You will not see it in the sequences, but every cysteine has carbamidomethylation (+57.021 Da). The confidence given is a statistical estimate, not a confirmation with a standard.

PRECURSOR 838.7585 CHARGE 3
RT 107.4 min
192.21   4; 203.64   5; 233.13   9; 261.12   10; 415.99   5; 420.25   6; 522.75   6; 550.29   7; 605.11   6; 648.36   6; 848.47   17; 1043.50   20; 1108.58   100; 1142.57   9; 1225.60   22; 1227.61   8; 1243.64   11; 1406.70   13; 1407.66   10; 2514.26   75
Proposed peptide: TEREIELDGVTYPYVTIDVSSK (very likely, 90%)
Mods: none
Formula: C111H176N26O40
Calculated monoisotopic mass: 2513.2537 Da
Matched intensity: 82%
Backbone bonds with an ion: 6 of 21
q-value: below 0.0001
Observed mass: 2513.254 Da
Stretches of unproven order: T1-G9, T11-Y12, P13-Y14, V15-T16, I17-D18, V19-K22
Peak identities:
m/z 420.25: y4
m/z 648.36: y6
m/z 848.47: y8
m/z 1108.58: y10
m/z 1043.50: b9
m/z 1142.57: b10
m/z 1406.70: b12
m/z 1225.60: b11-18
m/z 2514.26: p
m/z 233.13: int YP-28
m/z 261.12: int YP

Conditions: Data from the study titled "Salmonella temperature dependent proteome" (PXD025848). Sample: Salmonella enterica subsp. enterica serovar Typhimurium str. 14028S. The sample: strain: 14028s (NCTC 12023); genotype: wild type; material: whole cell lysate; treatment: growth temperature 20 °C; medium: LB medium. Enzymatic digestion was performed using trypsin. Tandem mass spectra were obtained on Q Exactive.